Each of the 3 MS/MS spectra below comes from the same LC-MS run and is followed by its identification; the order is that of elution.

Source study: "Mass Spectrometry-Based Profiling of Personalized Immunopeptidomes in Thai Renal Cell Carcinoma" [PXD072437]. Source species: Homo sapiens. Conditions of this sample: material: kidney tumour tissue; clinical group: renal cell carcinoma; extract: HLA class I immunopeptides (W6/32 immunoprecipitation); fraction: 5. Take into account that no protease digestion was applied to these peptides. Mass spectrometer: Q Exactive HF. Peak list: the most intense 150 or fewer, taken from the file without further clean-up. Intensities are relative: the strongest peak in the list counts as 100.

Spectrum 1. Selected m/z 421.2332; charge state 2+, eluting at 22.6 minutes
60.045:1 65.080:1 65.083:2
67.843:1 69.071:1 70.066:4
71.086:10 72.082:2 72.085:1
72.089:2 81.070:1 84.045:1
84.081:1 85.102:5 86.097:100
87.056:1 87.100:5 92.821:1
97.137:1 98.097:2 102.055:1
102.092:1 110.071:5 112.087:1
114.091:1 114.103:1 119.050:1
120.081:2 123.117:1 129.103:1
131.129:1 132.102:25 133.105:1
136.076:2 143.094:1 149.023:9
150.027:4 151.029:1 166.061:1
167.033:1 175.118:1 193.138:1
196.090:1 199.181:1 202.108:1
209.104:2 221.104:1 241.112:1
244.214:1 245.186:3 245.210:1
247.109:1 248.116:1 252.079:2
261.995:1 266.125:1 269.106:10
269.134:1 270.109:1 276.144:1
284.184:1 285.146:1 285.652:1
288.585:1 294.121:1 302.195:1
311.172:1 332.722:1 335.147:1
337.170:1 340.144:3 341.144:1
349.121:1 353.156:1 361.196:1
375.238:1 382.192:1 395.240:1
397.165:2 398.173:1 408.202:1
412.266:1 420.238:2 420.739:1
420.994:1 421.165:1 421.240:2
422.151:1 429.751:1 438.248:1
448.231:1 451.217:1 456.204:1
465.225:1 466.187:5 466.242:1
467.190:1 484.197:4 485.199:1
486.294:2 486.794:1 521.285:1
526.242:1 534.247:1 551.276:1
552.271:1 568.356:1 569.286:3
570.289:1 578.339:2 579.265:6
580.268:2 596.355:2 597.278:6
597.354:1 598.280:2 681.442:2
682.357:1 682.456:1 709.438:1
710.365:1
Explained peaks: y1 +L 132.102; y2 +L 245.186; b2 +MH 269.106; b3 +A 340.144; b4 +G 397.165; b5 +S 484.197; b6 +L 597.278; b7 +L 710.365; y1-H2O 114.091; b5-H2O 466.187; b6-H2O 579.265; a2 241.112; a5 456.204; a6 569.286; int. HA 209.104; int. HAG 266.125; int. HAGS 353.156; immonium S 60.045; immonium L/I 86.097; immonium H 110.071; immonium L/I isotope 87.100; y1 isotope 133.105; b2 isotope 270.109; b3 isotope 341.144; b5-H2O isotope 467.190; b5 isotope 485.199; a6 isotope 570.289; b6-H2O isotope 580.268; b6 isotope 598.280
Rank 1: MHAGSLLL (fairly confident)
Precursor mass error: -1.1 ppm | Backbone bonds with an ion: 6 of 7 | Order not fixed by the main ion series: M1-H2

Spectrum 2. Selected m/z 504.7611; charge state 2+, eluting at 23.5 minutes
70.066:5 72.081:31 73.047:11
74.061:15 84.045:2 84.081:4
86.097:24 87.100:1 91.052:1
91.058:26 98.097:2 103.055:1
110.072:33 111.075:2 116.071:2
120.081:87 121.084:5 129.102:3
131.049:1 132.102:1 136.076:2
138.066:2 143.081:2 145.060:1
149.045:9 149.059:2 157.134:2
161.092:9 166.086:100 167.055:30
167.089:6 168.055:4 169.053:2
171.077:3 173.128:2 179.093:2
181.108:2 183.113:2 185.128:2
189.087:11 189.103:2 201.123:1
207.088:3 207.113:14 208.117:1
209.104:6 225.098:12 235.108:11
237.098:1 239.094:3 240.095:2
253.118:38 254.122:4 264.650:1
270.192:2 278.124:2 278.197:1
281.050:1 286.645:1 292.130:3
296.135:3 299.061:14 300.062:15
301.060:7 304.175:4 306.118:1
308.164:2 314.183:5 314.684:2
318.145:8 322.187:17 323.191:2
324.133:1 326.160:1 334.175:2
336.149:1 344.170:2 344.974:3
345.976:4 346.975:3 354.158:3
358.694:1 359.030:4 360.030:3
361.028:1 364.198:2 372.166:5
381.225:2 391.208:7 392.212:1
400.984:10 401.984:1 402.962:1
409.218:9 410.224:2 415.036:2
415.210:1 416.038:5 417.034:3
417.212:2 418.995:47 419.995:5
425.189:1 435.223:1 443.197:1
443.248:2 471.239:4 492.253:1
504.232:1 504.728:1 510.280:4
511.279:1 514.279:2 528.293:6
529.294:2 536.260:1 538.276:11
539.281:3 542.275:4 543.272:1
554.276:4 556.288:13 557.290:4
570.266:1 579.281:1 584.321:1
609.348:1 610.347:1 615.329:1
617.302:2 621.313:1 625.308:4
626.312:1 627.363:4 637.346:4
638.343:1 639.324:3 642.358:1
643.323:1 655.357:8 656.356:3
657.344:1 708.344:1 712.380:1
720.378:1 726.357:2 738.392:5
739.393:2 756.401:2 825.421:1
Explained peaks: y1 +F 166.086; y2 +S 253.118; b2 +LA 185.128; b3 +H 322.187; b4 +S 409.218; b5 +F 556.288; b6 +V 655.357; b7 +T 756.401; y2-H2O 235.108; y4-H2O 435.223; b3-H2O 304.175; b4-H2O 391.208; b5-H2O 538.276; b6-H2O 637.346; b7-H2O 738.392; b8-H2O 825.421; a2 157.134; a4 381.225; a5 528.293; a6 627.363; int. TS-CO 161.092; int. TS-H2O 171.077; int. VT-CO 173.128; int. AH-CO 181.108; int. VT-H2O 183.113; int. TS 189.087; int. VT 201.123; int. HS-H2O 207.088; int. AH 209.104; int. HS 225.098; int. AHS-H2O 278.124; int. AHS 296.135; int. SFV 334.175; int. HSF-H2O 354.158; int. HSF 372.166; immonium V 72.081; immonium T 74.061; immonium L/I 86.097; immonium H 110.072; immonium F 120.081; immonium L/I isotope 87.100; immonium H isotope 111.075; immonium F isotope 121.084; y1 isotope 167.089; y2 isotope 254.122; b3 isotope 323.191; b4-H2O isotope 392.212; b4 isotope 410.224; a5 isotope 529.294; b5-H2O isotope 539.281; b5 isotope 557.290; b6-H2O isotope 638.343; b6 isotope 656.356; b7-H2O isotope 739.393
Rank 1: LAHSFVTSF (fairly confident)
Precursor mass error: +0.0 ppm | Backbone bonds with an ion: 7 of 8 | Order not fixed by the main ion series: L1-A2

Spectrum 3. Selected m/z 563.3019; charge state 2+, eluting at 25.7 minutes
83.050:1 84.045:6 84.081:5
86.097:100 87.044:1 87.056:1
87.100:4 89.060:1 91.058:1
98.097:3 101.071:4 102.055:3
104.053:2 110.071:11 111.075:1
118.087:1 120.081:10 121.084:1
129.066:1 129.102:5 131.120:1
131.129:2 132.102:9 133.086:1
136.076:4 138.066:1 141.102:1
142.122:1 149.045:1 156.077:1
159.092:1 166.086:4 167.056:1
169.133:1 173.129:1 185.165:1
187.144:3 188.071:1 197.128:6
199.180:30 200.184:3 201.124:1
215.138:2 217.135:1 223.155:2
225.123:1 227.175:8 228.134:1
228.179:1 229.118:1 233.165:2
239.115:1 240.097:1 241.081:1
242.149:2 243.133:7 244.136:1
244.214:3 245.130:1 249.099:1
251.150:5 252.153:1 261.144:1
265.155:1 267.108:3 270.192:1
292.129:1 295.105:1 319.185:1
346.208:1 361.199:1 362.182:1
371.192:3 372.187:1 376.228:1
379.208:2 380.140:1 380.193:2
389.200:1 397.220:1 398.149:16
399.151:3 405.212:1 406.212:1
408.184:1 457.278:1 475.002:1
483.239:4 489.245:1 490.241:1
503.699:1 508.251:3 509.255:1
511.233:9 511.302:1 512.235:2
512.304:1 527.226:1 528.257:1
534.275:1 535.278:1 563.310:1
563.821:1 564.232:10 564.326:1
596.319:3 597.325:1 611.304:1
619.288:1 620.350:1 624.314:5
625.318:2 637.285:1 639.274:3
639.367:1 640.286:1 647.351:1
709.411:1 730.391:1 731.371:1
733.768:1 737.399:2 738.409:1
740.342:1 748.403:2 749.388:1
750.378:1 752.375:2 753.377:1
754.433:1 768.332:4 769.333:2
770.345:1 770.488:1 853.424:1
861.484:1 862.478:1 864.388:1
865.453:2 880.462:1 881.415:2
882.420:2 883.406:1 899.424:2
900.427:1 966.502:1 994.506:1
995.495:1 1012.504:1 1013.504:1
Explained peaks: y1 +I 132.102; y2 +E 261.144; y3 +Q 389.200; y7 899.424; y8 +L 1012.504; b2 +LL 227.175; b5 +MEH 624.314; b6 +I 737.399; b7 +Q 865.453; b8 +E 994.506; y2-H2O 243.133; y3-H2O 371.192; y6-H2O 750.378; y7-H2O 881.415; y8-NH3 995.495; b8-NH3++ 489.245; a2 199.180; a5 596.319; a8 966.502; int. LM-CO 217.135; int. HI-CO 223.155; int. IQ 242.149; int. LM 245.130; int. EH-H2O 249.099; int. HI 251.150; int. EH 267.108; int. EHI-H2O 362.182; int. HIQ 379.208; int. MEH-H2O 380.140; int. EHI 380.193; int. MEH 398.149; int. EHIQ 508.251; int. LMEH 511.233; immonium E-H2O 84.045; immonium L/I 86.097; immonium Q 101.071; immonium E 102.055; immonium M 104.053; immonium H 110.071; immonium L/I isotope 87.100; immonium H isotope 111.075; a2 isotope 200.184; b2 isotope 228.179; y2-H2O isotope 244.136; int. HI isotope 252.153; int. MEH isotope 399.151; int. EHIQ isotope 509.255; int. LMEH isotope 512.235; a5 isotope 597.325; b5 isotope 625.318; b6 isotope 738.409; y7 isotope 900.427; y8 isotope 1013.504
Rank 1: LLMEHIQEI (fairly confident)
Precursor mass error: -0.7 ppm | Backbone bonds with an ion: 6 of 8 | Order not fixed by the main ion series: M3-H5